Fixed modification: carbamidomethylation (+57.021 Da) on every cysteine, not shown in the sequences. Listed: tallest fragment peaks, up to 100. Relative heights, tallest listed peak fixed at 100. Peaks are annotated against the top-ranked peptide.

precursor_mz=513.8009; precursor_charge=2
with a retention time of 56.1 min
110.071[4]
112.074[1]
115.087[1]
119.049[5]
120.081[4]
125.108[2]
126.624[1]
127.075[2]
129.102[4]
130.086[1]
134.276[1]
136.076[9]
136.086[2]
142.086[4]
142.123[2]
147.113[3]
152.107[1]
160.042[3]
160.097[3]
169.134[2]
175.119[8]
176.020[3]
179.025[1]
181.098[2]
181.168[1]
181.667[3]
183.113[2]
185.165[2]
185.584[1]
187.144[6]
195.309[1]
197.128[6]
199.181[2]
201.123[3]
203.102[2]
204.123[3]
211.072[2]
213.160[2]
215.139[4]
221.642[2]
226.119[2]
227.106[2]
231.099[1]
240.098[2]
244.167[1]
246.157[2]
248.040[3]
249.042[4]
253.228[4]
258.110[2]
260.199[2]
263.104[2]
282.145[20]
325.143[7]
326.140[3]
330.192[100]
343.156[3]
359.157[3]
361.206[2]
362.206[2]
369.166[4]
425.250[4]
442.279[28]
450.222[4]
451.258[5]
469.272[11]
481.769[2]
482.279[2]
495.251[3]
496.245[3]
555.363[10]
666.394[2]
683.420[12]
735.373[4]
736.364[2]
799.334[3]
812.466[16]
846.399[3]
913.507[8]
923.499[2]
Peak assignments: 175.12 y1 +R, 246.16 y2 +A, 442.28 y4 +PV, 221.64 y4++, 555.36 y5 +L, 683.42 y6 +Q, 812.47 y7 +E, 913.51 y8 +T, 215.14 b2 +LT, 425.25 y4-NH3, 666.39 y6-NH3, 197.13 b2-H2O, 187.14 a2, 359.16 TEQ internal
Candidate sequences:
1. LTEQLPVAR: 99%
Modified residues: none; Molecular formula: C45H79N13O14; Precursor error: +0.3 ppm; Bond coverage: 7 of 8; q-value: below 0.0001; Source protein: NADH dehydrogenase-like protein Rv1812c (Rv1812c, P9WJJ1); Position in protein: 257-265; Taxon: Mycobacterium tuberculosis; Observed mass: 1025.587 Da; Stretches of unproven order: P6-V7

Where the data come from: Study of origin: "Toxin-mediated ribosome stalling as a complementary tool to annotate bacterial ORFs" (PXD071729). The analysed material came from Mycobacterium tuberculosis H37Rv. The proteins had been digested by trypsin. The instrument in this experiment was Orbitrap Eclipse.